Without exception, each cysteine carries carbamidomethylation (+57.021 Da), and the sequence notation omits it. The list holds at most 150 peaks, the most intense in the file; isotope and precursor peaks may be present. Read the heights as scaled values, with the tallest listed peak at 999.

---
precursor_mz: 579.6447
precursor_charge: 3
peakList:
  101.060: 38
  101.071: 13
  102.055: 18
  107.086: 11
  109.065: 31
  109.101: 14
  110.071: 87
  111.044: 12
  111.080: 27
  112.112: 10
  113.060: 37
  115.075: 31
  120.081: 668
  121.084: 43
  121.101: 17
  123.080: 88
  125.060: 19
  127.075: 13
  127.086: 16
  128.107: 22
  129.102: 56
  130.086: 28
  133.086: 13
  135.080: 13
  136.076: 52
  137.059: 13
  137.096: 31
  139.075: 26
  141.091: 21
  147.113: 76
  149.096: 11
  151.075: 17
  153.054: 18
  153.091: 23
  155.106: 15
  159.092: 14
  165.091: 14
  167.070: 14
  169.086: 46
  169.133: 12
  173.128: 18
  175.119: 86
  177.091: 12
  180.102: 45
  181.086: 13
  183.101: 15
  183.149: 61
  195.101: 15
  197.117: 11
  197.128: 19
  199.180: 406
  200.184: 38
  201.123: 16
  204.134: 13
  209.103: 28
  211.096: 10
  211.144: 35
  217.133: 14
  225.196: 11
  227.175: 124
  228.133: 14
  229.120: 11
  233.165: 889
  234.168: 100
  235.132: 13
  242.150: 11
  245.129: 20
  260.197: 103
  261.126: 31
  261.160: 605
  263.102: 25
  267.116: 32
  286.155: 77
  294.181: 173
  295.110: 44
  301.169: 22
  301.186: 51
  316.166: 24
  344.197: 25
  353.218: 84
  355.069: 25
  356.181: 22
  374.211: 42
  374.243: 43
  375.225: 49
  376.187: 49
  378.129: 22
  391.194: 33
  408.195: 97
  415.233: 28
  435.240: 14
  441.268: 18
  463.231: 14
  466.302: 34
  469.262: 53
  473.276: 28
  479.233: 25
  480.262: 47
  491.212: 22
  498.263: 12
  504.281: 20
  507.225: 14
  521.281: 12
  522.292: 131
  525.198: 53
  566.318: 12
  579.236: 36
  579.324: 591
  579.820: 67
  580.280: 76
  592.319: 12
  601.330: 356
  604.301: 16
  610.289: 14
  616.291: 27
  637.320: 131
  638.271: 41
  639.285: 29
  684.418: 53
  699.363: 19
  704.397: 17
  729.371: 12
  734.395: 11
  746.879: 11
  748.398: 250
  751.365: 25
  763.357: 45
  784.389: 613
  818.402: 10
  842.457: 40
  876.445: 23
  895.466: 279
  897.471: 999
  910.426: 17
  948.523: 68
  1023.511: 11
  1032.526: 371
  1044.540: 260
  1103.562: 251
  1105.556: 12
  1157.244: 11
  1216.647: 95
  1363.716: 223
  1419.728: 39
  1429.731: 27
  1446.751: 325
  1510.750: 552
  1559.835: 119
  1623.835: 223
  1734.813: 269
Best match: IIM[+15.9949]FLAHFFPLSER
Estimated probability: 99%
Formula: C84H125N19O19S; Calculated monoisotopic mass: 1735.9120 Da; Precursor mass error: +0.2 ppm; Measured neutral mass: 1735.912 Da; Stretches of unproven order: S12-E13
Peaks accounted for: Imm-E at 102.055; Imm-H at 110.071; Imm-F at 120.081; Imm-F isotope at 121.084; y1 at 175.119; a2 at 199.180; a2 isotope at 200.184; b2 at 227.175; y5^2+ at 301.169; b3 at 374.211; y3 at 391.194; int IM[+15.9949]F at 408.195; int M[+15.9949]FLA at 479.233; y4 at 504.281; b4 at 521.281; y5 at 601.330; y12-18^2+ at 746.879; y6 at 748.398; b7 at 842.457; y7 at 895.466; y8 at 1032.526; y9 at 1103.562; y10 at 1216.647; y11 at 1363.716; y12-64 at 1446.751; y12 at 1510.750; y13-64 at 1559.835; y13 at 1623.835

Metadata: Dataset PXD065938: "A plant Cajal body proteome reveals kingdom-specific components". Sample organism: Nicotiana benthamiana. Recorded for this sample: material: leaf nuclear fractions and isolated Cajal bodies; extract: fluorescence-activated sorted nuclei and particles, crosslink reversed; method: label-free, Orbitrap Exploris 480, top20 HCD; pooled peak list. The protein sample was treated with trypsin for digestion. Peaks come from MaxQuant's processed lists, in which most multiply charged fragments are given as 1+.